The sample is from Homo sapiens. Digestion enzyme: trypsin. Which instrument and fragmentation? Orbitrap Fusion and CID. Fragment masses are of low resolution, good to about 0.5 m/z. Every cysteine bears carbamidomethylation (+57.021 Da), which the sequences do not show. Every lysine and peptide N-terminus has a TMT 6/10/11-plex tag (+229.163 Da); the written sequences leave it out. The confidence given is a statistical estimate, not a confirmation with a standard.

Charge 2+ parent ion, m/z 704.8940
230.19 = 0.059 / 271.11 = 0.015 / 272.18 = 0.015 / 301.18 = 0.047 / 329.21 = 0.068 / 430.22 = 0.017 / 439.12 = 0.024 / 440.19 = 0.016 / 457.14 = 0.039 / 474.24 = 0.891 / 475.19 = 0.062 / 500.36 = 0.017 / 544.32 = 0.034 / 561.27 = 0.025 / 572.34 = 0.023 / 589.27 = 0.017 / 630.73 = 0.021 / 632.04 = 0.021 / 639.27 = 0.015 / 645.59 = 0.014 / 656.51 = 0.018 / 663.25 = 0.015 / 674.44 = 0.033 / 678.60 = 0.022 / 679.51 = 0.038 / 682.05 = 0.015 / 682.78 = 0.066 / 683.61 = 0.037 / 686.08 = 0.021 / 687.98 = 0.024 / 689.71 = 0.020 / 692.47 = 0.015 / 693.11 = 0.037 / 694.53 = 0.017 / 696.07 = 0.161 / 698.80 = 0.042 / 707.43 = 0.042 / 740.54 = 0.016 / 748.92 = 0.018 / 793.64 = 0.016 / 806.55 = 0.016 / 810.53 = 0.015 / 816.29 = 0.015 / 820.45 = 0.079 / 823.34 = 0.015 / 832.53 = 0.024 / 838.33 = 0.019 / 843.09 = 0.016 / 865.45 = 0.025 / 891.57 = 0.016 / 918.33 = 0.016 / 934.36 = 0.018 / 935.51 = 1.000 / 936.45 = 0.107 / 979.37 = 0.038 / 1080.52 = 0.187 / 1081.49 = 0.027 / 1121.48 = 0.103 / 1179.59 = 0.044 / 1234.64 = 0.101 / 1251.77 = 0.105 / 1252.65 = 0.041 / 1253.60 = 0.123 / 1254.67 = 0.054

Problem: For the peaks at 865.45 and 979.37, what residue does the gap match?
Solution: The spacing comes out at 113.92. That corresponds to asparagine (N), residue mass 114.04.

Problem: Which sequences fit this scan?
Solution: VTNYLDWIR (confident, 99%)

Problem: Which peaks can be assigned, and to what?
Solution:
301.18,a1
329.21,b1
457.14,y3-NH3
474.24,y3
475.19,y3 M+1
544.32,b3
572.34,y4-NH3
696.07,precursor-H2O²⁺
707.43,b4
820.45,b5
865.45,y6
935.51,b6
936.45,b6 M+1
979.37,y7
1080.52,y8
1081.49,y8 M+1
1121.48,b7
1234.64,b8

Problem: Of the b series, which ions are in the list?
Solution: b1, b3, b4, b5, b6, b7 and b8.

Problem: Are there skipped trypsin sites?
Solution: No.